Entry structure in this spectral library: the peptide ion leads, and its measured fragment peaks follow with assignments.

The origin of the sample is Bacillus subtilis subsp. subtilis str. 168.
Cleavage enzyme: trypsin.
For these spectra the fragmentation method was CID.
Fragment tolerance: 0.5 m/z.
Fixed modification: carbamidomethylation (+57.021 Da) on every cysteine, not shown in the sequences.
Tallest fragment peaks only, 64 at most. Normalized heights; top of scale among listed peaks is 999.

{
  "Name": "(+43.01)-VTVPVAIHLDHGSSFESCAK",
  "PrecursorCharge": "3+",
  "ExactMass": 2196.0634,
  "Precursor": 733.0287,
  "peak_mz": [226.12, 244.14, 272.16, 325.16, 343.16, 504.27, 529.35, 581.45, 582.28, 610.71, 611.38, 619.18, 619.80, 628.34, 646.34, 652.12, 654.58, 669.09, 671.46, 676.35, 680.37, 681.35, 685.82, 698.13, 702.70, 711.70, 712.65, 715.25, 716.17, 718.10, 718.90, 721.40, 723.79, 724.61, 750.40, 767.55, 784.32, 785.79, 794.52, 830.10, 837.51, 838.50, 844.51, 879.74, 883.52, 884.57, 919.23, 928.26, 929.04, 929.72, 936.70, 937.70, 949.29, 961.58, 972.70, 977.80, 999.15, 1007.67, 1008.65, 1028.36, 1029.18, 1136.70, 1193.64, 1194.68],
  "rel": [26, 24, 15, 26, 12, 14, 25, 13, 27, 12, 10, 98, 12, 23, 15, 29, 14, 13, 17, 33, 21, 22, 22, 14, 25, 110, 52, 40, 31, 11, 63, 22, 25, 44, 12, 10, 16, 10, 34, 27, 77, 22, 12, 15, 29, 17, 33, 999, 188, 12, 27, 10, 12, 13, 10, 43, 11, 29, 15, 111, 20, 10, 65, 36],
  "annotation": ["b2-H2O", "b2", "", "b3-H2O", "", "", "", "", "", "", "", "y17(3+)", "", "", "", "y18(3+)", "", "", "", "b13-H2O(2+)", "", "", "", "", "", "", "", "", "", "", "", "", "", "", "", "", "", "", "y14(2+)", "y15(2+)", "", "", "", "", "", "", "", "y17(2+)", "", "", "", "", "", "", "", "y18(2+)", "", "", "", "y19(2+)", "", "", "", ""]
}
Confidence in the match: 85%

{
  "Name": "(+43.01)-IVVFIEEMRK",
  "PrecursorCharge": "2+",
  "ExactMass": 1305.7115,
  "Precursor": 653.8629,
  "peak_mz": [256.08, 306.17, 355.15, 356.19, 403.17, 434.31, 437.39, 442.27, 476.96, 502.10, 503.23, 526.45, 541.37, 546.33, 563.33, 564.32, 567.45, 575.96, 615.35, 616.40, 618.72, 623.99, 625.03, 632.50, 633.54, 635.28, 636.41, 639.19, 642.62, 645.16, 645.92, 674.41, 692.34, 693.34, 709.70, 710.52, 744.38, 750.80, 757.31, 759.17, 759.95, 788.57, 805.48, 806.49, 807.46, 815.78, 822.40, 824.44, 873.27, 885.23, 892.86, 893.80, 901.79, 902.65, 935.60, 952.55, 953.60, 1034.44, 1051.63, 1052.61, 1150.78, 1151.84, 1160.73, 1178.87],
  "rel": [423, 55, 436, 49, 57, 190, 63, 46, 232, 569, 66, 558, 74, 47, 270, 99, 88, 549, 128, 61, 80, 121, 128, 895, 162, 100, 84, 888, 91, 305, 98, 45, 616, 155, 224, 47, 56, 68, 49, 408, 76, 60, 731, 319, 68, 106, 58, 56, 98, 47, 116, 67, 599, 114, 46, 999, 394, 49, 338, 138, 72, 53, 99, 87],
  "annotation": ["b2", "", "b3", "b3+i", "y6(2+)", "y3", "", "", "y7(2+)", "", "", "y8(2+)", "", "y4-NH3", "y4", "y4+i", "", "y9(2+)", "b5", "b5+i", "", "", "", "", "", "", "", "", "", "precursor-H2O(2+)", "", "y5-H2O", "y5", "y5+i", "", "", "b6", "", "", "", "", "", "y6", "y6+i", "", "", "", "", "", "", "", "", "", "", "y7-NH3", "y7", "y7+i", "", "y8", "y8+i", "y9", "y9+i", "b9", ""]
}
Confidence in the match: 90%